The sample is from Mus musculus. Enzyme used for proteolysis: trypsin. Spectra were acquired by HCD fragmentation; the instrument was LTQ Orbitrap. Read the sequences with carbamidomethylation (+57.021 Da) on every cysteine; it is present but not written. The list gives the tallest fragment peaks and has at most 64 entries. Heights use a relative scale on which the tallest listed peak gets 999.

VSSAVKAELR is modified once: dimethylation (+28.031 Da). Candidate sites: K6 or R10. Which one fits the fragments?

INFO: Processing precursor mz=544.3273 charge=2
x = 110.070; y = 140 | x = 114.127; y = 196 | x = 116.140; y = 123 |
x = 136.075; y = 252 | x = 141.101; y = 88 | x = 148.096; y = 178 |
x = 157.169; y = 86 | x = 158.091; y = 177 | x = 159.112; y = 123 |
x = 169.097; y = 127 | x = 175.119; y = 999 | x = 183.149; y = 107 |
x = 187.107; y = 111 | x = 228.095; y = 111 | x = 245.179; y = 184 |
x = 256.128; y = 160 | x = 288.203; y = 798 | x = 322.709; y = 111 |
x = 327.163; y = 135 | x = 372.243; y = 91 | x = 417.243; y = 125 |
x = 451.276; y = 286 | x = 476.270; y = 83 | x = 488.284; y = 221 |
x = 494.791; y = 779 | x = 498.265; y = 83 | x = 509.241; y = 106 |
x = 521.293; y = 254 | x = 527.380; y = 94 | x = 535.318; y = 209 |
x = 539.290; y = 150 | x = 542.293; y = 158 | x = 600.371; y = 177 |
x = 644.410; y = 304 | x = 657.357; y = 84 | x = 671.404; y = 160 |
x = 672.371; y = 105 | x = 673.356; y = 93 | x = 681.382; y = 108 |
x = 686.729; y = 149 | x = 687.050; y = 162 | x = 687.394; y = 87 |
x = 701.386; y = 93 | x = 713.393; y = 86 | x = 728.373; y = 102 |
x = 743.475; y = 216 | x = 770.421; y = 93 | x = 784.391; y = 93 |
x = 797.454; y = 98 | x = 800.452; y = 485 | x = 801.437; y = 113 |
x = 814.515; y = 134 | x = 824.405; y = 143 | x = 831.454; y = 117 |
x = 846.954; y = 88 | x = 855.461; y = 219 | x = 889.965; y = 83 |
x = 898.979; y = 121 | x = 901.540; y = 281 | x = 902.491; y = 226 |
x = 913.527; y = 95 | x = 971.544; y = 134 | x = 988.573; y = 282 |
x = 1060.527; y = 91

The ion evidence from y1 at 175.119, y2 at 288.203 and b8 at 800.452 matches a modified K6 and not a modification on R10. The modified residue is K6: VSSAVK[+28.0313]AELR.

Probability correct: 0.90
Fragment assignments: y1-NH3 = 158.091; a2 = 159.112; b2-H2O = 169.097; y1 = 175.119; b2 = 187.107; b3-H2O = 256.128; y2 = 288.203; y5^2 = 322.709; b4-H2O = 327.163; y6^2 = 372.243; y3 = 417.243; y8^2 = 451.276; y4 = 488.284; y9^2 = 494.791; p-H2O^2 = 535.318; b6 = 600.371; y5 = 644.410; b7 = 671.404; y6 = 743.475; b8 = 800.452; y7 = 814.515; y8 = 901.540; b9 = 913.527; y9-NH3 = 971.544; y9 = 988.573